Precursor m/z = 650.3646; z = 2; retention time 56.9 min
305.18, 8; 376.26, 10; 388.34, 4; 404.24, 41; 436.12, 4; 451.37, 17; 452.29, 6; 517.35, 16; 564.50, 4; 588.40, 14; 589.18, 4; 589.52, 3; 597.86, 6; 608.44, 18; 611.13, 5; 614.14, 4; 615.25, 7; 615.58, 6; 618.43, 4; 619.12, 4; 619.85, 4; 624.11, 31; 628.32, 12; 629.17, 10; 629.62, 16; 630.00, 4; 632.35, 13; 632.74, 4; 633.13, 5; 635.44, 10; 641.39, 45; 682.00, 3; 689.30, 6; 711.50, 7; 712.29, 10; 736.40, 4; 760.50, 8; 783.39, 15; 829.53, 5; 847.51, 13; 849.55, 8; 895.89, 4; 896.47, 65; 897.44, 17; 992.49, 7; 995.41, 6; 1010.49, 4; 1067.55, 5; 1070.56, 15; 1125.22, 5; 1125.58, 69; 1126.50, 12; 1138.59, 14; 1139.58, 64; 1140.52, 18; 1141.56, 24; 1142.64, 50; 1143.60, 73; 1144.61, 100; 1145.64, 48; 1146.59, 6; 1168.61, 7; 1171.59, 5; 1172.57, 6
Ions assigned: 712.29: y6, 783.39: y7 +A, 896.47: y8 +L, 404.24: b1 +[TMTpro]-V, 517.35: b2 +L, 588.40: b3 +A, 689.30: b4 +T, 760.50: b5 +A, 847.51: b6 +S, 1010.49: b7 +Y, 1125.58: b8 +D, 436.12: y3-NH3, 829.53: b6-H2O, 992.49: b7-H2O, 376.26: a1, 641.39: precursor-H2O++, 897.44: y8 iso1, 1126.50: b8 iso1
Top candidate: [TMTpro]-VLATASYDR
Probability correct: 99%
Runners-up: none close
Modifications: a TMTpro tag on the N-terminus | Formula: C51[13C]7H95N13[15N]2O18 | Calculated monoisotopic mass: 1298.7155 Da | Precursor error: -0.7 ppm | Intensity explained: 35% | Bond coverage: 8 of 8 | From protein: High-affnity carbon uptake protein Hat/HatR (KY5_4304c, A0A291QCH2) | Taxon: Streptomyces formicae | Order not shown by the fragments: none

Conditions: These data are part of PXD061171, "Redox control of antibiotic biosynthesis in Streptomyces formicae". Origin (species): Streptomyces formicae. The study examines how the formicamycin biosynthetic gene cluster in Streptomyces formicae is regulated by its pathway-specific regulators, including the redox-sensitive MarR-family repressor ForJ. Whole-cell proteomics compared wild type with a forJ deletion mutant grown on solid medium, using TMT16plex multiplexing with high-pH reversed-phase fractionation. Experimental condition: material: whole-cell biomass; medium: SFM agar; time: 5 days growth. The peptides come from proteins digested with trypsin. MS2 spectra: CID, acquired on Orbitrap Eclipse. Fragment tolerance: 0.5 m/z.